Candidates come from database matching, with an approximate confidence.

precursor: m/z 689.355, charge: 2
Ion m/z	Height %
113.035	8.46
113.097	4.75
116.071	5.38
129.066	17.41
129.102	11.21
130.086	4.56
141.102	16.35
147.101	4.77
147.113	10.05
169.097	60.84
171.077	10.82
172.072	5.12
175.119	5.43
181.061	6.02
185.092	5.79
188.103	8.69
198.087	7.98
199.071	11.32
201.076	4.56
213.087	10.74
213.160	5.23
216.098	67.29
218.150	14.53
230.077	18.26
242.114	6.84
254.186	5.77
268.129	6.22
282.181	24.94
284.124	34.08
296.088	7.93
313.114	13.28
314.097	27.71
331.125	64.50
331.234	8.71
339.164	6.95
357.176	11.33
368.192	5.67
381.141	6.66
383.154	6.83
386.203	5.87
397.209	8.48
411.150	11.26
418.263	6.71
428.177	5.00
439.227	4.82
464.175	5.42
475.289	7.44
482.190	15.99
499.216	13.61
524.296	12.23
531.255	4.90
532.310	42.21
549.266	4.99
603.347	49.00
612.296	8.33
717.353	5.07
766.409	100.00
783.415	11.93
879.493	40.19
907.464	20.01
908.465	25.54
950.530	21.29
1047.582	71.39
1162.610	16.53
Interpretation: TNDPAIYAGGSLAK
Estimated confidence: very high
Mods: none | Molecular formula: C60H96N16O21 | Calculated mass: 1376.6936 Da | Share of listed intensity explained: 80% | Backbone bonds with an ion: 12 of 13 | Taxon: Chlamydomonas reinhardtii | Precursor neutral mass: 1376.695 Da | Order not shown by the fragments: T1-N2
Marked peaks: 147.11 y(1) | 218.15 y(2) | 331.23 y(3) | 418.26 y(4) | 475.29 y(5) | 532.31 y(6) | 603.35 y(7) | 766.41 y(8) | 879.49 y(9) | 950.53 y(10) | 1047.58 y(11) | 524.30 y(11) 2+ | 1162.61 y(12) | 216.10 b(2) | 331.13 b(3) | 428.18 b(4) | 499.22 b(5) | 612.30 b(6) | 129.10 y(1)-H2O | 130.09 y(1)-NH3 | 198.09 b(2)-H2O | 199.07 b(2)-NH3 | 313.11 b(3)-H2O | 314.10 b(3)-NH3 | 411.15 b(4)-NH3 | 482.19 b(5)-NH3 | 188.10 a(2) | 129.07 internal-AG | 141.10 internal-PA-CO | 169.10 internal-PA | 185.09 internal-DP-CO | 213.09 internal-DP | 230.08 internal-ND | 282.18 internal-PAI | 284.12 internal-DPA | 397.21 internal-DPAI

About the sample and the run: Organism: Chlamydomonas reinhardtii. Cilia isolated by pH shock deciliation and sucrose gradient; RIPA lysis, acetone precipitation, reduction/alkylation, trypsin digestion in SDC; nano-LC C18 (EASY-nLC1200) on Q Exactive HF-X, DDA top 20 HCD; label-free quantification. Experimental condition: strain: 21gr (CC-1690, mt+); genotype: wild type; material: cilia. Protease for the digest: trypsin. Precursors were fragmented using HCD.